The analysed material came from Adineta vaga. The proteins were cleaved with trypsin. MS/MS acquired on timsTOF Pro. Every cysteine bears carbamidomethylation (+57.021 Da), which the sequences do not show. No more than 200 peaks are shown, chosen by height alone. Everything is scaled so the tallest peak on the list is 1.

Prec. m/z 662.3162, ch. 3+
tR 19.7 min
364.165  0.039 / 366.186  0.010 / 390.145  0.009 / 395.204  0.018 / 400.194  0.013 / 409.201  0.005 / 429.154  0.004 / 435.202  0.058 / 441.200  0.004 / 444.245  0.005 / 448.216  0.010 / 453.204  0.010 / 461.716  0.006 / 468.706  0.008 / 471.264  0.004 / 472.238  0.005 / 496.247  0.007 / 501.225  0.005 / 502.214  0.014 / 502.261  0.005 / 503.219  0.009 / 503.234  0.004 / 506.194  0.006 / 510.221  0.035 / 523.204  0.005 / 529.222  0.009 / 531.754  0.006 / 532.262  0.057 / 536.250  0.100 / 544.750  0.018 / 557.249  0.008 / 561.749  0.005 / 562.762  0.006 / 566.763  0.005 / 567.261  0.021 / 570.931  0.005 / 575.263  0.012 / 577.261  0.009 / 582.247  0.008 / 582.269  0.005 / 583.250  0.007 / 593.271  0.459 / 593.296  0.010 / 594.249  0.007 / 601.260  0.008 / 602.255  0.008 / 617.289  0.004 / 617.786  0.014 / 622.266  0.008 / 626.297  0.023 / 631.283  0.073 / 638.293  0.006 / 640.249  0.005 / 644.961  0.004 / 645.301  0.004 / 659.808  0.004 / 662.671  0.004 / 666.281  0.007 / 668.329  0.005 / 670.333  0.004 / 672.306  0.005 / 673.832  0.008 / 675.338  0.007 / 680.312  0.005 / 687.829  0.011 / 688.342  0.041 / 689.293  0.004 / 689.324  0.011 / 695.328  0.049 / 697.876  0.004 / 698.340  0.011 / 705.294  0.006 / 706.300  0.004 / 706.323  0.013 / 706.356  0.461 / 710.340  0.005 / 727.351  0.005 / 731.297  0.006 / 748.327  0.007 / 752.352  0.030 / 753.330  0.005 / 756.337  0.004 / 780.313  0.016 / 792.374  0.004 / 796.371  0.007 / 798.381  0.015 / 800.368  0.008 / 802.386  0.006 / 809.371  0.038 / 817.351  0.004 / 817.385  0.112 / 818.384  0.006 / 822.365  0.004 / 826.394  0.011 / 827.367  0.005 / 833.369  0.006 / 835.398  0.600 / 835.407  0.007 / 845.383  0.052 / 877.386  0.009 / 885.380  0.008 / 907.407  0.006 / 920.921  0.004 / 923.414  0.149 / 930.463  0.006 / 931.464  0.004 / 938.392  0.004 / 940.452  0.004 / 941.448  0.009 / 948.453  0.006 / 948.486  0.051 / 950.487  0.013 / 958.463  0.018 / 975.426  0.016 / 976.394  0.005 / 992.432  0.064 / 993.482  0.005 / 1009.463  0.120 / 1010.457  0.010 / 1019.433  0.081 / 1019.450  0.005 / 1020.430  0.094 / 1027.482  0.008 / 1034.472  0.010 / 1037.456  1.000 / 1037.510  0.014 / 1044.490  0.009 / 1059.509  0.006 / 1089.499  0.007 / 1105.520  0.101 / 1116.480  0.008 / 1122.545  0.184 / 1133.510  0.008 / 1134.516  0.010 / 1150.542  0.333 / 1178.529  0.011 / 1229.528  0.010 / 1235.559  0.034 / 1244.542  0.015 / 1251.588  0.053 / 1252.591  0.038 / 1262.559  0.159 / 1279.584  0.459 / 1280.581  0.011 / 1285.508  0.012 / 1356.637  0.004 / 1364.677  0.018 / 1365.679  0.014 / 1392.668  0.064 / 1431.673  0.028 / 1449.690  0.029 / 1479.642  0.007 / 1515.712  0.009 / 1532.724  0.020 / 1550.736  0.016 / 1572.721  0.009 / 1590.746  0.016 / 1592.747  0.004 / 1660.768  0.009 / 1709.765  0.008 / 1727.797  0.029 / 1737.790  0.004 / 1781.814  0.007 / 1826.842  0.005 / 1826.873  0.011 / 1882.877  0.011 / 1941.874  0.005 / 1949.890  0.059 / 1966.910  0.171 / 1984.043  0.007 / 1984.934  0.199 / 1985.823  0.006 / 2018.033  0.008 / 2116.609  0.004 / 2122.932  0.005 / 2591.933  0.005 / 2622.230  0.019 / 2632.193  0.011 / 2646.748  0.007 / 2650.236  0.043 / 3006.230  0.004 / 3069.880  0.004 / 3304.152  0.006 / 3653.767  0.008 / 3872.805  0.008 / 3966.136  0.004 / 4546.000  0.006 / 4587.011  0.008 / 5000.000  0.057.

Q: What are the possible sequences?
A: TGVHHYGGNNIELGTACGK - 99%

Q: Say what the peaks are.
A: 1037.46 b10+, 835.40 y8+, 706.36 y7+, 593.27 y6+, 1279.58 b12+, 1150.54 b11+, 1984.93 precursor+, 1122.55 a11+, 1262.56 b12-NH3+, 923.41 b9+, 1009.46 a10+, 817.39 y8-H2O+, 536.25 y5+, 1020.43 b10-NH3+, 1392.67 b13+, 435.20 y4+, 532.26 b5+, 1251.59 a12+, 948.49 y9+, 695.33 b6+, 688.34 y7-H2O+, 364.17 y3+, 1252.59 a12+ 13C, 809.37 b8+, 752.35 b7+, 1727.80 y16+, 1449.69 b14+, 1431.67 b14-H2O+, 567.26 b11-NH3++, 1532.72 b15-H2O+, 1364.68 a13+, 395.20 b4+, 1550.74 b15+, 1590.75 y15+, 1365.68 a13+ 13C, 575.26 y6-H2O+, 689.32 y7-NH3+, 1280.58 b12+ 13C, 687.83 b13-H2O++, 1826.87 y17+, 1134.52 b11-NH3+ 13C, 453.20 b9-H2O++, 390.15 internal GTAC, 1572.72 y15-H2O+, 1133.51 b11-NH3+, 1781.81 b17+, 802.39 b16-H2O++, 818.38 y8-H2O+ 13C, 566.76 b11-H2O++, 409.20 y8-H2O++, 1019.45 b10-H2O+

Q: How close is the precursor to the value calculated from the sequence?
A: We calculate m/z 662.3146, so the error is +2.3 ppm.

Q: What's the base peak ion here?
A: mz=1037.456; ion=b10+; description=the first 10 residues (TGVHHYGGNN), charge 1+

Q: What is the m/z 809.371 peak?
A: What appears at m/z 809.371 is b8+, namely the first 8 residues (TGVHHYGG), charge 1+.